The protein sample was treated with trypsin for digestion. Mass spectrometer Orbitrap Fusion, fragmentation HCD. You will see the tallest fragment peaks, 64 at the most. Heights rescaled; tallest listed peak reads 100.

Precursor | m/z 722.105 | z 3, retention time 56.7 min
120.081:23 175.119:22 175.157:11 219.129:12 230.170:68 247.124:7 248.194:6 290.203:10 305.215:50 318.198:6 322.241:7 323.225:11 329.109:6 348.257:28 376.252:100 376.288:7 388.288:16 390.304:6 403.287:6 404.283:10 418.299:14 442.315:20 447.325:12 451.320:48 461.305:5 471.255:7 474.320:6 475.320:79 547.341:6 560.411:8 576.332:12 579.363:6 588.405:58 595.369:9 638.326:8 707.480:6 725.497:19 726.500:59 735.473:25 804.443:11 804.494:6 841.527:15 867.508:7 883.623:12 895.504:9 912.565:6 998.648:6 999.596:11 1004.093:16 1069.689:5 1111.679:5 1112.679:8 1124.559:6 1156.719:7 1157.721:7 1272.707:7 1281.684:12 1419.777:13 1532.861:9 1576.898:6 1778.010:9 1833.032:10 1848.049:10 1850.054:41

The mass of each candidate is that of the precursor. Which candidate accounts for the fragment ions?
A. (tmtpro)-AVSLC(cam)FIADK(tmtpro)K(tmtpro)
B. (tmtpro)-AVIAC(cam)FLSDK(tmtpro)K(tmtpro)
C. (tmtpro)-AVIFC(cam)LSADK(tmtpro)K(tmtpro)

C. For the b and y ions, the match counts are 8 for A, 9 for B and 13 for C.

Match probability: 0.99
Labelled peaks:
* 451.320 = y1
* 883.623 = y2
* 442.315 = y2^2
* 998.648 = y3
* 1069.689 = y4
* 1156.719 = y5
* 1576.898 = y8
* 376.252 = b1
* 475.320 = b2
* 588.405 = b3
* 735.473 = b4
* 895.504 = b5
* 1281.684 = b9
* 348.257 = a1
* 447.325 = a2
* 560.411 = a3
* 707.480 = a4
* 867.508 = a5
* 120.081 = F immonium
* 305.215 = whole tag
* 1157.721 = y5 M+1